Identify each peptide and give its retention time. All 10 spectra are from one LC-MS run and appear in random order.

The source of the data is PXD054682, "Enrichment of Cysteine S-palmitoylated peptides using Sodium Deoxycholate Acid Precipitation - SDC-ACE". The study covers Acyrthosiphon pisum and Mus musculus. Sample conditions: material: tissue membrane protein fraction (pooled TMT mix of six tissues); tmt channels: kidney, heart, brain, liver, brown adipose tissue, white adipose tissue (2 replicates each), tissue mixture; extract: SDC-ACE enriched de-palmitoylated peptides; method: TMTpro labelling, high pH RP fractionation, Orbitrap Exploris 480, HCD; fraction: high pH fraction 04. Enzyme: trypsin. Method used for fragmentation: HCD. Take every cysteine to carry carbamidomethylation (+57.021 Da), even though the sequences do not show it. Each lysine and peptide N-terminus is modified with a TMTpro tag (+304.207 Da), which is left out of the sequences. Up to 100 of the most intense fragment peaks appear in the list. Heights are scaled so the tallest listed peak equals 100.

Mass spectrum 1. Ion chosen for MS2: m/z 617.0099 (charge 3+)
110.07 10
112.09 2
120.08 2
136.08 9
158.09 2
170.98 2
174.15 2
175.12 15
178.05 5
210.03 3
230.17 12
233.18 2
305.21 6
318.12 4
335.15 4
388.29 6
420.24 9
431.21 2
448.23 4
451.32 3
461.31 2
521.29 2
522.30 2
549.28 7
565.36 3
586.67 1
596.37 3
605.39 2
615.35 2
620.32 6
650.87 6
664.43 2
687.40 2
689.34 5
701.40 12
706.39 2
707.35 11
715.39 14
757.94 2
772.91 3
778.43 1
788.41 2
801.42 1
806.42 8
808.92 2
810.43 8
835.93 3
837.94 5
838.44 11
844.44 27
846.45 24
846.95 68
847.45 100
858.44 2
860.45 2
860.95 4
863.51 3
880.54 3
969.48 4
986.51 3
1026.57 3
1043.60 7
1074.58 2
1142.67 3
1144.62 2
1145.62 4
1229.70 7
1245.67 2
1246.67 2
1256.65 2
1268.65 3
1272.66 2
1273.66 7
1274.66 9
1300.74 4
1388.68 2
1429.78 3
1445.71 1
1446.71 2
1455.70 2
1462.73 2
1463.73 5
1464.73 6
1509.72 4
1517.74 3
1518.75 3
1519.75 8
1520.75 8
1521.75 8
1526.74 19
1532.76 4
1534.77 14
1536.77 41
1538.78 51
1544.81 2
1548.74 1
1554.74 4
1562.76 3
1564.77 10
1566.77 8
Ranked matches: {"DEASVYKICR": "very high, 99%"}
Annotated peaks: 112.09 (imm R-NH3), 136.08 (imm Y), 158.09 (y1-NH3+), 175.12 (y1+), 305.21 (whole tag), 318.12 (y2-NH3+), 335.15 (y2+), 420.24 (b1+), 431.21 (y3-NH3+), 448.23 (y3+), 521.29 (a2+), 522.30 (y5++), 549.28 (b2+), 615.35 (y7++), 620.32 (b3+), 650.87 (y8++), 689.34 (b4-H2O+), 701.40 (b7++), 706.39 (y9-H2O++), 707.35 (b4+), 715.39 (y9++), 757.94 (b8++), 778.43 (a5+), 788.41 (b5-H2O+), 806.42 (b5+), 863.51 (y4-NH3+), 880.54 (y4+), 969.48 (b6+), 1026.57 (y5-NH3+), 1043.60 (y5+), 1142.67 (y6+), 1229.70 (y7+), 1300.74 (y8+), 1429.78 (y9+)
Retention time: 55.4 min

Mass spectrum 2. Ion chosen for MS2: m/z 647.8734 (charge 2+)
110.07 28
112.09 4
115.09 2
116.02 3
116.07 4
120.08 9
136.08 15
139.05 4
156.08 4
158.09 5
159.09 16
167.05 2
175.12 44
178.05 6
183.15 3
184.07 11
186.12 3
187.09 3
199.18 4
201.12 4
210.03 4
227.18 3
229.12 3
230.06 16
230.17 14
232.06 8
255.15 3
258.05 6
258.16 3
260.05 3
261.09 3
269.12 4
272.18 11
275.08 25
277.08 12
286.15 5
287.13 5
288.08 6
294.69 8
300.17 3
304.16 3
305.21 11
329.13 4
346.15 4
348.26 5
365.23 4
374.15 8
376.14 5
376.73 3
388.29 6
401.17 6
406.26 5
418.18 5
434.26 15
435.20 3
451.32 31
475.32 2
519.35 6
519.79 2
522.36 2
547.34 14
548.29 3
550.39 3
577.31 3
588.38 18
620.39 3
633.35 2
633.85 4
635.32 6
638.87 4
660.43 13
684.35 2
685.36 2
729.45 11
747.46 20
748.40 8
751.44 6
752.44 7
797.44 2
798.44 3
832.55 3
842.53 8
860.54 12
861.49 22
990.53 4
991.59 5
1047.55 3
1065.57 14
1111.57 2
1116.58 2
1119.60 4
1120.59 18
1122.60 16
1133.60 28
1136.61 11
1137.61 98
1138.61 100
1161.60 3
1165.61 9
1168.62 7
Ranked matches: {"EIISLMER": "very high, 99%"}
Annotated peaks: 112.09 (imm R-NH3), 158.09 (y1-NH3+), 175.12 (y1+), 286.15 (y2-H2O+), 287.13 (y2-NH3+), 304.16 (y2+), 305.21 (whole tag), 406.26 (a1+), 418.18 (y3-NH3+), 434.26 (b1+), 435.20 (y3+), 519.35 (a2+), 547.34 (b2+), 548.29 (y4+), 635.32 (y5+), 638.87 (precursor-H2O++), 660.43 (b3+), 729.45 (b4-H2O+), 747.46 (b4+), 748.40 (y6+), 832.55 (a5+), 842.53 (b5-H2O+), 860.54 (b5+), 861.49 (y7+), 991.59 (b6+)
Retention time: 79.3 min

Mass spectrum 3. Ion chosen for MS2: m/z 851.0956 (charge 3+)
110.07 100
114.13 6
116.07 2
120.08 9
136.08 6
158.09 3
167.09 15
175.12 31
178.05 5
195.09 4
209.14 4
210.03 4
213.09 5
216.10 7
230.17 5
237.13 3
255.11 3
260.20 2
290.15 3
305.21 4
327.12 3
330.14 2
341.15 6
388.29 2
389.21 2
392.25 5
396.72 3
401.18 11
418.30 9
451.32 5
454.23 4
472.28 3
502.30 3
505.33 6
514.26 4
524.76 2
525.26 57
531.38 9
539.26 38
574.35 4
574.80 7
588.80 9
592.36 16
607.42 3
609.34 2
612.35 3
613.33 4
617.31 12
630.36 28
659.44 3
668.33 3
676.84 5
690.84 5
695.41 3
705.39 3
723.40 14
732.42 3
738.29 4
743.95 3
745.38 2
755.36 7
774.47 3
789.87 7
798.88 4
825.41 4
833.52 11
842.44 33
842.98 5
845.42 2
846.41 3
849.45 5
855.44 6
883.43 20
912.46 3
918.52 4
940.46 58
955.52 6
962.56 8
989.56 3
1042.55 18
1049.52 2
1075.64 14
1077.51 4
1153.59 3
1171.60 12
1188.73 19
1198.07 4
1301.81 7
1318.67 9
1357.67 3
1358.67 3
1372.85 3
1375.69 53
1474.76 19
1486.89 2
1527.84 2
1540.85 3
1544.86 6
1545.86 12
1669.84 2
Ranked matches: {"SLSMCGHVGFESLPDQLVDR": "very high, 99%"}
Annotated peaks: 110.07 (imm H), 120.08 (imm F), 158.09 (y1-NH3+), 167.09 (GH-CO internal), 175.12 (y1+), 195.09 (GH internal), 209.14 (HV-CO internal), 213.09 (PD internal), 237.13 (HV internal), 290.15 (y2+), 305.21 (whole tag), 341.15 (PDQ internal), 389.21 (y3+), 392.25 (b1+), 454.23 (LPDQ internal), 502.30 (y4+), 505.33 (b2+), 539.26 (b7++), 574.35 (b3-H2O+), 588.80 (b8++), 592.36 (b3+), 612.35 (y5-H2O+), 613.33 (y5-NH3+), 617.31 (b9++), 630.36 (y5+), 668.33 (PDQLVD internal), 690.84 (b10++), 695.41 (a4+), 705.39 (b4-H2O+), 723.40 (b4+), 745.38 (y6+), 755.36 (b11++), 789.87 (b12-H2O++), 798.88 (b12++), 825.41 (y7-NH3+), 842.44 (y7+), 845.42 (precursor-NH3+++), 846.41 (b13-H2O++), 855.44 (a5+), 883.43 (b5+), 912.46 (a6+), 940.46 (b6+), 955.52 (y8+), 1042.55 (y9+), 1049.52 (a7+), 1077.51 (b7+), 1153.59 (y10-H2O+), 1171.60 (y10+), 1318.67 (y11+), 1357.67 (y12-H2O+), 1358.67 (y12-NH3+), 1375.69 (y12+), 1474.76 (y13+)
Retention time: 80.7 min

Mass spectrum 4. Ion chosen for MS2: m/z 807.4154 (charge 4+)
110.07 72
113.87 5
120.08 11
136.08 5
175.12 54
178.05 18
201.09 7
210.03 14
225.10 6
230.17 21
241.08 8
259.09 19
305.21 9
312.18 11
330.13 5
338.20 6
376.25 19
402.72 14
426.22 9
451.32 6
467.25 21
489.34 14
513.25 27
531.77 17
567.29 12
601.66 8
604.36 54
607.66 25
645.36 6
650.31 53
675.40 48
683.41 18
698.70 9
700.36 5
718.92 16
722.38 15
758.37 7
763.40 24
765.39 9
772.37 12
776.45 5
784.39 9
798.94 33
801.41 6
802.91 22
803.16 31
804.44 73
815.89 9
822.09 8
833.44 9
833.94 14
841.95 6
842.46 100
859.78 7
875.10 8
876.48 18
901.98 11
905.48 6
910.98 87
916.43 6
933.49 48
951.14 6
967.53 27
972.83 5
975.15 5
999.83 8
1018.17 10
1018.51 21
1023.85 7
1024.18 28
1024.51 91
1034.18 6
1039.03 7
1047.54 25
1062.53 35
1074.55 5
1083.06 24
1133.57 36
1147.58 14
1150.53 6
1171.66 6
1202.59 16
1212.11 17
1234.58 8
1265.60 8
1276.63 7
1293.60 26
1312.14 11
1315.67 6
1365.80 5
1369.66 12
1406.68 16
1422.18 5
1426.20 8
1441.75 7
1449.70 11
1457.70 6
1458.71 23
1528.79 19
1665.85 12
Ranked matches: {"ALDAEEEACLHSCAGKLIHSNHR": "very high, 99%"}
Annotated peaks: 110.07 (imm H), 175.12 (y1+), 201.09 (AE internal), 225.10 (HS internal), 241.08 (EE-H2O internal), 259.09 (EE internal), 305.21 (whole tag), 312.18 (y2+), 330.13 (AEE internal), 376.25 (b1+), 426.22 (y3+), 489.34 (b2+), 513.25 (y4+), 604.36 (b3+), 607.66 (y13+++), 645.36 (y14+++), 650.31 (y5+), 675.40 (b4+), 683.41 (y9++), 698.70 (y15+++), 718.92 (y10++), 722.38 (y16+++), 763.40 (y6+), 765.39 (y17+++), 772.37 (b11++), 776.45 (a5+), 784.39 (b16+++), 798.94 (y11++), 802.91 (precursor-H2O++++), 803.16 (precursor-NH3++++), 804.44 (b5+), 815.89 (b12++), 822.09 (b17+++), 833.94 (y12-NH3++), 842.46 (y12++), 859.78 (b18+++), 875.10 (y20+++), 876.48 (y7+), 901.98 (y13-H2O++), 910.98 (y13++), 933.49 (b6+), 951.14 (y22+++), 967.53 (y14++), 1018.17 (b22+++), 1018.51 (b22+++ 13C), 1039.03 (y15-NH3++), 1047.54 (y15++), 1062.53 (b7+), 1074.55 (y16-NH3++), 1083.06 (y16++), 1133.57 (b8+), 1147.58 (y17++), 1212.11 (y18++), 1265.60 (a9+), 1276.63 (y19++), 1293.60 (b9+), 1312.14 (y20++), 1365.80 (y9+), 1369.66 (y21++), 1406.68 (b10+), 1426.20 (y22++)
Retention time: 62.3 min

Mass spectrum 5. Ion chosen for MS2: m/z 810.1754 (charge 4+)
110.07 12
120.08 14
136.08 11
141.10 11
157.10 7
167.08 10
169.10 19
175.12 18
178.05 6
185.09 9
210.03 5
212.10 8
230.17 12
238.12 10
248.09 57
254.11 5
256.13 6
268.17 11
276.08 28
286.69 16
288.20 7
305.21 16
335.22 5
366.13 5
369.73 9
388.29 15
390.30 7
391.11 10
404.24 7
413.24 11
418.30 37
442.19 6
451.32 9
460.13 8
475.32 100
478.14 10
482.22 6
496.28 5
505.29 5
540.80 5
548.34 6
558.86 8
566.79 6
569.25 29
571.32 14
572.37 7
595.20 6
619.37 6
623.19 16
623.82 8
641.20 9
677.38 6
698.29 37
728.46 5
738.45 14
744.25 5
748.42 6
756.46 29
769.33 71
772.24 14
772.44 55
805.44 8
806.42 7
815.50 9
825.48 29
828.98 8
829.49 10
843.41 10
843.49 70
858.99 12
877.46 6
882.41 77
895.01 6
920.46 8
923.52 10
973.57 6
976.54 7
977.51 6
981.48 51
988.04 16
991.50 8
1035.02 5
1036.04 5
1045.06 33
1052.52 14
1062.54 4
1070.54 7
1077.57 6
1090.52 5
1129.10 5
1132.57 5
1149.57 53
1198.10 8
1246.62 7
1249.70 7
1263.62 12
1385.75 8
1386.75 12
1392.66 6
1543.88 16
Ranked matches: {"LGPPSSPSAADKEENPAVLAESCFR": "very high, 99%"}
Annotated peaks: 120.08 (imm F), 141.10 (PA-CO internal), 157.10 (PS-CO internal), 167.08 (PS-H2O internal), 169.10 (PA internal), 175.12 (y1+), 185.09 (PS internal), 212.10 (NP internal), 238.12 (PSA-H2O internal), 256.13 (PSA internal), 268.17 (PAV internal), 305.21 (whole tag), 390.30 (a1+), 418.30 (b1+), 442.19 (PSAAD internal), 475.32 (b2+), 482.22 (y3+), 548.34 (DK internal), 569.25 (y4+), 572.37 (b3+), 619.37 (ADK internal), 677.38 (DKE internal), 698.29 (y5+), 728.46 (a5+), 738.45 (b5-H2O+), 748.42 (ADKE internal), 756.46 (b5+), 769.33 (y6+), 805.44 (KEEN internal), 806.42 (DKEE internal), 815.50 (a6+), 825.48 (b6-H2O+), 843.49 (b6+), 858.99 (b12++), 882.41 (y7+), 923.52 (b13++), 977.51 (y14++), 981.48 (y8+), 988.04 (b14++), 1035.02 (y15++), 1036.04 (b15-H2O++), 1045.06 (b15++), 1052.52 (y9+), 1070.54 (y16++), 1129.10 (b17++), 1149.57 (y10+), 1198.10 (y19++), 1263.62 (y11+), 1392.66 (y12+)
Retention time: 77.9 min

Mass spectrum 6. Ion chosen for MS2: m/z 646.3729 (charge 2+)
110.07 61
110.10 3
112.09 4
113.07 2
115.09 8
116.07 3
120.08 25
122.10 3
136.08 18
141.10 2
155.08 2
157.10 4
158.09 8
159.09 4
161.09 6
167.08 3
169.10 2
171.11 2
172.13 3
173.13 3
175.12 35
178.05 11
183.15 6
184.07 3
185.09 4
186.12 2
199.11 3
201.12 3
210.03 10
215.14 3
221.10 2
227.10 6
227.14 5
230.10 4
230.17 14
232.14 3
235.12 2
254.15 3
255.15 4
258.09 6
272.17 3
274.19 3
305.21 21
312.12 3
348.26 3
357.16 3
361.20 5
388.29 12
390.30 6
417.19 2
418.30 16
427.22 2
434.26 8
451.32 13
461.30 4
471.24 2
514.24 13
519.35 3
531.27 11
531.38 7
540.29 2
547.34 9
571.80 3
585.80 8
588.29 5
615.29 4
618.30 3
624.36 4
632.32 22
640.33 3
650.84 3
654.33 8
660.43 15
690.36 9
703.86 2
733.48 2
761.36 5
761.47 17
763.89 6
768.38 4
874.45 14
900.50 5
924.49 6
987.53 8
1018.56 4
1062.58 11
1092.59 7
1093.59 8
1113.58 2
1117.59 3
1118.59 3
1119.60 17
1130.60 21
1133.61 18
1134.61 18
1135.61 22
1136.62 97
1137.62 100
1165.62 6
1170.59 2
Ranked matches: {"LLETPCVR": "very high, 99%"}
Annotated peaks: 112.09 (imm R-NH3), 158.09 (y1-NH3+), 175.12 (y1+), 274.19 (y2+), 305.21 (whole tag), 390.30 (a1+), 417.19 (y3-NH3+), 418.30 (b1+), 514.24 (y4-NH3+), 531.27 (y4+), 531.38 (b2+), 615.29 (y5-NH3+), 632.32 (y5+), 660.43 (b3+), 733.48 (a4+), 761.36 (y6+), 761.47 (b4+), 874.45 (y7+), 1018.56 (b6+)
Retention time: 66.0 min

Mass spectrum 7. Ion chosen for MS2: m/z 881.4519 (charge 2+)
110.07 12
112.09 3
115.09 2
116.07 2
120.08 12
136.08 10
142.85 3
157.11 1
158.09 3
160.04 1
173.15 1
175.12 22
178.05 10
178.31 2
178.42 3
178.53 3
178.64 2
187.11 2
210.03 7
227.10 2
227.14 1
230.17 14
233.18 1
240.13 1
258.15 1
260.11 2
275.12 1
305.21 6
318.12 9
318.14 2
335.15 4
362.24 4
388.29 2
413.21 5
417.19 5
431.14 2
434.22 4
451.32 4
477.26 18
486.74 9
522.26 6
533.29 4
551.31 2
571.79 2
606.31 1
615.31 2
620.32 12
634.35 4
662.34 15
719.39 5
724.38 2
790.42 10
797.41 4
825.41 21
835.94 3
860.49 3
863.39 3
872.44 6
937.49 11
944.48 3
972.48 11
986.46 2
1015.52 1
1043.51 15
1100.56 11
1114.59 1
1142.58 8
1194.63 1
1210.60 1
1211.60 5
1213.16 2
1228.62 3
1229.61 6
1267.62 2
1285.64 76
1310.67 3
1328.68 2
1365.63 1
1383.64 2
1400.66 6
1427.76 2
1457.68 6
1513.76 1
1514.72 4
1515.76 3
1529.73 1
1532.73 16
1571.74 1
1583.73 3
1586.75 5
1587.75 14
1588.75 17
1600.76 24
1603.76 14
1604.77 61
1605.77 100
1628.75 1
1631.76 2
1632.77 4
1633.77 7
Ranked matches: {"GDGQYFAVSVVCR": "very high, 99%"}
Annotated peaks: 112.09 (imm R-NH3), 120.08 (imm F), 136.08 (imm Y), 157.11 (y1-H2O+), 158.09 (y1-NH3+), 175.12 (y1+), 187.11 (VS internal), 240.13 (AVS-H2O internal), 258.15 (AVS internal), 260.11 (VC internal), 305.21 (whole tag), 318.12 (y2-NH3+), 335.15 (y2+), 362.24 (b1+), 417.19 (y3-NH3+), 434.22 (y3+), 477.26 (b2+), 533.29 (y4+), 620.32 (y5+), 634.35 (a4+), 662.34 (b4+), 719.39 (y6+), 790.42 (y7+), 797.41 (a5+), 825.41 (b5+), 872.44 (precursor-H2O++), 937.49 (y8+), 944.48 (a6+), 972.48 (b6+), 1015.52 (a7+), 1043.51 (b7+), 1100.56 (y9+), 1114.59 (a8+), 1142.58 (b8+), 1210.60 (y10-H2O+), 1211.60 (b9-H2O+), 1228.62 (y10+), 1229.61 (b9+), 1267.62 (y11-H2O+), 1285.64 (y11+), 1310.67 (b10-H2O+), 1328.68 (b10+), 1383.64 (y12-NH3+), 1400.66 (y12+), 1427.76 (b11+)
Retention time: 71.0 min

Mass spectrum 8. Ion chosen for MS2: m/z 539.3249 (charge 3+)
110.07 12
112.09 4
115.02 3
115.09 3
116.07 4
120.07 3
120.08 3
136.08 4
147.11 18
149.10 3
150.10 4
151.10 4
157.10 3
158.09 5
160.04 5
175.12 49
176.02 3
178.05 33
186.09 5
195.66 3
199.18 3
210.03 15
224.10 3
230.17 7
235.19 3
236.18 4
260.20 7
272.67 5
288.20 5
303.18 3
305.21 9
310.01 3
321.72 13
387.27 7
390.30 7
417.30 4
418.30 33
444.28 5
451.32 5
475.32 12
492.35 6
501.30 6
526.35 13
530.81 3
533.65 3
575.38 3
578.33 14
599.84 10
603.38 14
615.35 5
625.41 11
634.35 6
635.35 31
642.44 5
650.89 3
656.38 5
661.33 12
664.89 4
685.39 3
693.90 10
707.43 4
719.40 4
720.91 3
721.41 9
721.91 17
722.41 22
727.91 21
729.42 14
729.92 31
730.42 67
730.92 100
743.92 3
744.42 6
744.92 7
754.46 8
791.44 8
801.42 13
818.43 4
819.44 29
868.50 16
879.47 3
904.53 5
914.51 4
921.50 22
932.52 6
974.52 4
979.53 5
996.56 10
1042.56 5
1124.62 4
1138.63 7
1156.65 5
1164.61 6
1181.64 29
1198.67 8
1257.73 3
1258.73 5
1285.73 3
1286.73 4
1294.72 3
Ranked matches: {"IGQQNEVRVLR": "very high, 99%"}
Annotated peaks: 112.09 (imm R-NH3), 158.09 (y1-NH3+), 175.12 (y1+), 288.20 (y2+), 305.21 (whole tag), 321.72 (y5++), 387.27 (y3+), 390.30 (a1+), 418.30 (b1+), 475.32 (b2+), 526.35 (y4-NH3+), 533.65 (precursor-NH3+++), 575.38 (a3+), 599.84 (y10++), 603.38 (b3+), 615.35 (b8++), 625.41 (y5-NH3+), 642.44 (y5+), 664.89 (b9++), 754.46 (y6-NH3+), 868.50 (y7-NH3+), 974.52 (b6+), 996.56 (y8-NH3+), 1124.62 (y9-NH3+), 1181.64 (y10-NH3+), 1198.67 (y10+)
Retention time: 53.2 min

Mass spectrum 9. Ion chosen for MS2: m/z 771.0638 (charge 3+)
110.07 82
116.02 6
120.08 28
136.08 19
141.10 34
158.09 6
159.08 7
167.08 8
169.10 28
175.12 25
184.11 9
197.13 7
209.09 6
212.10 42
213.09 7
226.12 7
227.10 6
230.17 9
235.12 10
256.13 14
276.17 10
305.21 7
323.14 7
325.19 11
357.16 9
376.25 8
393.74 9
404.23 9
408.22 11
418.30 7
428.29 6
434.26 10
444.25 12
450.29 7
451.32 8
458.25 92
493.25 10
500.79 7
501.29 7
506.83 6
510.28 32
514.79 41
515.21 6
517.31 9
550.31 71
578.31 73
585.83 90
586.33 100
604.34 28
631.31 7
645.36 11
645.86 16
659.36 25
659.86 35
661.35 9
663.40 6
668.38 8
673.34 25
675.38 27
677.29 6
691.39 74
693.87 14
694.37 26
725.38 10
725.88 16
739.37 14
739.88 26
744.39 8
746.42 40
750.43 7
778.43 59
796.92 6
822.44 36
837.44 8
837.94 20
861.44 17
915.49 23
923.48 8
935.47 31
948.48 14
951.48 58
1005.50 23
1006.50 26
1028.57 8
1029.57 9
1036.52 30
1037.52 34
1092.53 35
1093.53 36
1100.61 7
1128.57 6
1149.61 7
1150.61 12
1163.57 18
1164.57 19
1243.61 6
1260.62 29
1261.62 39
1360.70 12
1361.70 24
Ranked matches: {"ASDIMEPNLTYVYPHTR": "very high, 99%"}
Annotated peaks: 110.07 (imm H), 136.08 (imm Y), 158.09 (y1-NH3+), 175.12 (y1+), 276.17 (y2+), 305.21 (whole tag), 325.19 (PNL internal), 376.25 (b1+), 493.25 (y4-NH3+), 510.28 (y4+), 578.31 (b3+), 663.40 (a4+), 673.34 (y5+), 691.39 (b4+), 822.44 (b5+), 923.48 (a6+), 935.47 (y7+), 951.48 (b6+), 1036.52 (y8+), 1037.52 (y8+ 13C), 1149.61 (y9+), 1360.70 (y11+)
Probably co-isolated: LSSGEHIAAFCLTEPASGSDAASIQTR (4+), giving 404.23 (y3+), 517.31 (y4+), 604.34 (y5+), 675.38 (y6+), 746.42 (y7+), 778.43 (b5+), 861.44 (y8+), 915.49 (b6+), 948.48 (y9+), 1005.50 (y10+), 1028.57 (b7+), 1092.53 (y11+), 1163.57 (y12+), 1260.62 (y13+)
Retention time: 74.3 min

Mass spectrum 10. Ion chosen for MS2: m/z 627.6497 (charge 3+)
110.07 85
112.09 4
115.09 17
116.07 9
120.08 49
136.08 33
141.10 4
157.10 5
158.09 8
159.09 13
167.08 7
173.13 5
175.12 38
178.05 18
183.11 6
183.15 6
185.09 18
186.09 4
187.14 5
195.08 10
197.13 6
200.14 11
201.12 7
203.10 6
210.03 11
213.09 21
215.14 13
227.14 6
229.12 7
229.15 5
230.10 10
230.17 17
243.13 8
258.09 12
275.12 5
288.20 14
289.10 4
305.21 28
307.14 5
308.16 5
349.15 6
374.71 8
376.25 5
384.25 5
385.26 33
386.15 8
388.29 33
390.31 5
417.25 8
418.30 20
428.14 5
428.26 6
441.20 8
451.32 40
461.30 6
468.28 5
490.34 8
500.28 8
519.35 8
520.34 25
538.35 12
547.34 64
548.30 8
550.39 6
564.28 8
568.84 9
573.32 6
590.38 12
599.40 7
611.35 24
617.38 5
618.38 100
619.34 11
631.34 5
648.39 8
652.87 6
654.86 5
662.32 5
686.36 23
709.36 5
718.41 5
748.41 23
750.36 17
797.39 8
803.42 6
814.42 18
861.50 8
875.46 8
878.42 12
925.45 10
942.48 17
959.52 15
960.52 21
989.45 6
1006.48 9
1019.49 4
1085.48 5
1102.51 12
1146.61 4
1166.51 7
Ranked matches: {"LEAPCQQWM(ox)ELR": "very high, 99%"}
Annotated peaks: 112.09 (imm R-NH3), 158.09 (y1-NH3+), 159.09 (imm W), 175.12 (y1+), 288.20 (y2+), 305.21 (whole tag), 386.15 (PCQ internal), 390.31 (a1+), 417.25 (y3+), 418.30 (b1+), 500.28 (y4-CH4SO+), 519.35 (a2+), 547.34 (b2+), 564.28 (y4+), 590.38 (a3+), 618.38 (b3+), 686.36 (y5-CH4SO+), 750.36 (y5+), 814.42 (y6-CH4SO+), 875.46 (b5+), 878.42 (y6+), 942.48 (y7-CH4SO+), 989.45 (y7-NH3+), 1006.48 (y7+), 1102.51 (y8-CH4SO+), 1166.51 (y8+)
Retention time: 71.9 min